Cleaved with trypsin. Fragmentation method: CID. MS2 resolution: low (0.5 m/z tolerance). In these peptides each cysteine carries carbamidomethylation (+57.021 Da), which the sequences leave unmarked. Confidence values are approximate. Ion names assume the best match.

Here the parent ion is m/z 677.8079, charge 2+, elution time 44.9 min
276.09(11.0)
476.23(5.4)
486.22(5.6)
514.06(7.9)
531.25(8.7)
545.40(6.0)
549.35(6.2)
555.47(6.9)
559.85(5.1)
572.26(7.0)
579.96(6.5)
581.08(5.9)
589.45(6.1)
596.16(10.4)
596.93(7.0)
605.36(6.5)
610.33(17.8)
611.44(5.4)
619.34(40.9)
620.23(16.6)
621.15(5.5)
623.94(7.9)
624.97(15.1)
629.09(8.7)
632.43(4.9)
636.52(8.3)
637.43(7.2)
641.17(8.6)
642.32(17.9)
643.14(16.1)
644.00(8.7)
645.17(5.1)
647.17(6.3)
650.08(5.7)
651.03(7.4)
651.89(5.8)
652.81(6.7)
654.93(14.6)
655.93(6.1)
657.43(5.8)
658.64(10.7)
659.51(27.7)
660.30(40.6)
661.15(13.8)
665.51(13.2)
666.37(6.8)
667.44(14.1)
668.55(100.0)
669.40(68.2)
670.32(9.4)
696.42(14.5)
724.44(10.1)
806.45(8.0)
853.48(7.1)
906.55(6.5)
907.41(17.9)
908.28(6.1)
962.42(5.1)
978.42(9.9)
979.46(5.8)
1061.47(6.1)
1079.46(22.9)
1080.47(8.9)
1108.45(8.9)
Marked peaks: 806.45 (y6), 907.41 (y7), 978.42 (y8), 1079.46 (y9), 276.09 (b2), 549.35 (b5), 1108.45 (b9), 619.34 (b10++), 1061.47 (y9-H2O), 531.25 (b5-H2O), 668.55 (precursor-H2O++), 908.28 (y7 M+1), 979.46 (y8 M+1), 1080.47 (y9 M+1)
Proposed peptide: FQTATYCHVEV
Est. probability: 0.99
PTMs: only the fixed ones
Mass error: -0.8 ppm
Bond coverage: 6 of 10
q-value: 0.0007
Order taken from the database: F1-Q2, Y6-V9